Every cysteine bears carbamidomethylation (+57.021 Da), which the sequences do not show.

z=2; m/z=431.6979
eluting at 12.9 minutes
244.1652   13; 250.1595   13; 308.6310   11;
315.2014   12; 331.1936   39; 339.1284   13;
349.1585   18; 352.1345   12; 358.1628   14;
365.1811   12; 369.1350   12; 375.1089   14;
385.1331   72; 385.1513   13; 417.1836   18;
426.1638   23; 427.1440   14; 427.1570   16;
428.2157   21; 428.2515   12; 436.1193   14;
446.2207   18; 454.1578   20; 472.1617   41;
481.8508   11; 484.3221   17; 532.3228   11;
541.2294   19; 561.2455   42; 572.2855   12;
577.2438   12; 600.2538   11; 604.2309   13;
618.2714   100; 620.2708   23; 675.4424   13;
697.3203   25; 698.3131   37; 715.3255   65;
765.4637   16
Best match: FPGDDSPK 99%
Modified residues: none | Molecular formula: C38H55N9O14 | Error: -6.5 ppm | Matched intensity: 60% | Backbone bonds with an ion: 6 of 7 | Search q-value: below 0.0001 | Residues the ladder does not order: P7-K8
Assigned peaks:
244.1652   13 y2; 250.1595   13 ?; 308.6310   11 ?;
315.2014   12 ?; 331.1936   39 y3; 339.1284   13 ?;
349.1585   18 y7-18(2+); 352.1345   12 ?; 358.1628   14 y7(2+);
365.1811   12 ?; 369.1350   12 ?; 375.1089   14 ?;
385.1331   72 internal PGDD; 385.1513   13 ?; 417.1836   18 b4;
426.1638   23 ?; 427.1440   14 ?; 427.1570   16 ?;
428.2157   21 y4-18; 428.2515   12 ?; 436.1193   14 ?;
446.2207   18 y4; 454.1578   20 ?; 472.1617   41 internal PGDDS;
481.8508   11 ?; 484.3221   17 ?; 532.3228   11 ?;
541.2294   19 ?; 561.2455   42 y5; 572.2855   12 ?;
577.2438   12 ?; 600.2538   11 y6-18; 604.2309   13 ?;
618.2714   100 y6; 620.2708   23 ?; 675.4424   13 ?;
697.3203   25 y7-18; 698.3131   37 y7-17; 715.3255   65 y7;
765.4637   16 ?

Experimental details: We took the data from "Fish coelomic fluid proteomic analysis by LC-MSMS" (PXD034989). The sample was digested using trypsin. Spectra from timsTOF Pro.